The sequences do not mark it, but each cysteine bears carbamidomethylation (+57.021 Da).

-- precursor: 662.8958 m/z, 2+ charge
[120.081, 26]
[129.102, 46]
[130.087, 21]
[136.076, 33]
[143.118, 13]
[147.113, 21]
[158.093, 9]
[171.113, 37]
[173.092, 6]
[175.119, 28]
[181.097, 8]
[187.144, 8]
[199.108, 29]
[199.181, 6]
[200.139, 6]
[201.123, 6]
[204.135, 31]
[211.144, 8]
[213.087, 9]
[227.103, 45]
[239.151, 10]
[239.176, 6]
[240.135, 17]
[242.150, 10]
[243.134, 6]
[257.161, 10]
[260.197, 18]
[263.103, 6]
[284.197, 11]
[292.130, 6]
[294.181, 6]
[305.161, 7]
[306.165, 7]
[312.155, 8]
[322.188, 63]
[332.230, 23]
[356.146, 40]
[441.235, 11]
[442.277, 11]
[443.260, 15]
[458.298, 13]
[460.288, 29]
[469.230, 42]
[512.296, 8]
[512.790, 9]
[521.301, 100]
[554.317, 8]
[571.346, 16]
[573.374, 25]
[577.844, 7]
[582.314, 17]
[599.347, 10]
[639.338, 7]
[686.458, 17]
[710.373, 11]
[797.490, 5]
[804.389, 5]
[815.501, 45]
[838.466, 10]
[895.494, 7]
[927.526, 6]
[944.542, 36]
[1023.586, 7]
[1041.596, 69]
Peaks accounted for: y9(2+) 521.301 | y9 1041.596 | y1-H2O 129.102 | int PE 227.103 | y7 815.501 | int LPEE 469.230 | int PEE 356.146 | b2 171.113 | y8 944.542 | y2 204.135 | y4 460.288 | int PE-CO 199.108 | y5 573.374 | y3 332.230 | y1-NH3 130.087 | y1 147.113 | y6 686.458 | int PEELI 582.314 | y4-NH3 443.260 | a2 143.118 | int PEELIQ 710.373 | b3 284.197 | y4-H2O 442.277 | int QK 257.161 | int IQ 242.150 | y9-NH3(2+) 512.790 | y9-H2O(2+) 512.296 | int LP 211.144 | b6 639.338 | y10(2+) 577.844 | y9-H2O 1023.586 | int EL 243.134 | y7-H2O 797.490
Match: IGLPEELIQKGK
Probability: 99%
Molecular formula: C60H105N15O18
Calculated mass: 1323.7762 Da
Precursor mass error: +0.6 ppm
Bonds covered: 10 of 11
Taxon: Homo sapiens
Measured neutral mass: 1323.777 Da
Order taken from the database: I1-G2

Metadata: Organism: Homo sapiens. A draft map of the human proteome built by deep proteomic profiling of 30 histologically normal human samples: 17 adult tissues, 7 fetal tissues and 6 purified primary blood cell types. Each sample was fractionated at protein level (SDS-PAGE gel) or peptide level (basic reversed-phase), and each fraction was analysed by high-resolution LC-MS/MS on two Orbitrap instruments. Peptides were fragmented with HCD.